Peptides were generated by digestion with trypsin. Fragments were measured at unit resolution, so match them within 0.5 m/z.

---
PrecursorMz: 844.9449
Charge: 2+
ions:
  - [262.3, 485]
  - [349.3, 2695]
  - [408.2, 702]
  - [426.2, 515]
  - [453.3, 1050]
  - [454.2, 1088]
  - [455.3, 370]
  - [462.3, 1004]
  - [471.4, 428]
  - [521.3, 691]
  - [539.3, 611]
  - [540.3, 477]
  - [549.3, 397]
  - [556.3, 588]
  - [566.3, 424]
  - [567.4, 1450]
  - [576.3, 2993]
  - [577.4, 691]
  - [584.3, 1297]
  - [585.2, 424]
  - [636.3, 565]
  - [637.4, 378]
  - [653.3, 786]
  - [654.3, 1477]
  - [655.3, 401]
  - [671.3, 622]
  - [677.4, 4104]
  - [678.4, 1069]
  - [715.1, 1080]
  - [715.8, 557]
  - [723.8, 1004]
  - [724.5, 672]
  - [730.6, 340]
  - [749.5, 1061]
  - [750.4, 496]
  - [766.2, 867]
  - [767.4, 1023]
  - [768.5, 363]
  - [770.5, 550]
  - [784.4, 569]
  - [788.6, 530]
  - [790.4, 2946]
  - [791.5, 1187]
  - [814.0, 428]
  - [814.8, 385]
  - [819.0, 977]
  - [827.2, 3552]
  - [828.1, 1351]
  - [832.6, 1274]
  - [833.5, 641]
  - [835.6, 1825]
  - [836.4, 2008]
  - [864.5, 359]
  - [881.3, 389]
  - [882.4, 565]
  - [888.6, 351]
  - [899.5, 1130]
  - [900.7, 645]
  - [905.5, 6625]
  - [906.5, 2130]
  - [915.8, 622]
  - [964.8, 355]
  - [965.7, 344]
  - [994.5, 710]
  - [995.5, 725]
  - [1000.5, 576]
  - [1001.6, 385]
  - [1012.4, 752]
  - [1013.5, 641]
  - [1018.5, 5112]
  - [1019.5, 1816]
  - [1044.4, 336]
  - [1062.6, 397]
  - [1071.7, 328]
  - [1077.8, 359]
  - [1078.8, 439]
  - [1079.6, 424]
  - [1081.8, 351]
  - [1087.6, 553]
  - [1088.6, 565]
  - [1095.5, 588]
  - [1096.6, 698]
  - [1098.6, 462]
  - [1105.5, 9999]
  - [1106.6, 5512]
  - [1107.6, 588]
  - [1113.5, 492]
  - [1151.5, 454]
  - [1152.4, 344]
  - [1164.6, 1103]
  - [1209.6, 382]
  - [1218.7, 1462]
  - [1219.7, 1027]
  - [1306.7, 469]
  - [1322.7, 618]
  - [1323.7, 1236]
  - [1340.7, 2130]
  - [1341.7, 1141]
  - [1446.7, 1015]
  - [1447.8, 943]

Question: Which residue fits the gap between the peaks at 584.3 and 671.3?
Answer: Gap of 87.0 observed, consistent with residue mass 87.0 for serine (S).

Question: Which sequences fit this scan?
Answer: LEGGNLSLDLTNISSR
Assignment confidence: 99%

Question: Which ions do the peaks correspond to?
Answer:
262.3	y2+
349.3	y3+
462.3	y4+
576.3	y5+
677.4	y6+
790.4	y7+
905.5	y8+
1018.5	y9+
1105.5	y10+
1218.7	y11+
1446.7	y14+
723.8	y14++
471.4	b5+
584.3	b6+
671.3	b7+
784.4	b8+
899.5	b9+
1113.5	b11+
1340.7	b13+
1000.5	y9-H2O+
1087.6	y10-H2O+
1088.6	y10-NH3+
715.1	y14-H2O++
454.2	b5-NH3+
566.3	b6-H2O+
567.4	b6-NH3+
653.3	b7-H2O+
654.3	b7-NH3+
767.4	b8-NH3+
882.4	b9-NH3+
994.5	b10-H2O+
995.5	b10-NH3+
1095.5	b11-H2O+
1096.6	b11-NH3+
1209.6	b12-H2O+
1322.7	b13-H2O+
1323.7	b13-NH3+
556.3	a6+
453.3	y8++ or b5-H2O+
455.3	b5-NH3+ isotope
577.4	y5+ isotope
585.2	b6+ isotope
655.3	b7-NH3+ isotope
678.4	y6+ isotope
768.5	b8-NH3+ isotope
791.5	y7+ isotope
906.5	y8+ isotope
1001.6	y9-H2O+ isotope
1019.5	y9+ isotope
1106.6	y10+ isotope
1219.7	y11+ isotope
1341.7	b13+ isotope
1447.8	y14+ isotope

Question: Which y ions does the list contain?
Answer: y2, y3, y4, y5, y6, y7, y8, y9, y10, y11 and y14.

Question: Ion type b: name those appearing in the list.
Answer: b5, b6, b7, b8, b9, b11 and b13.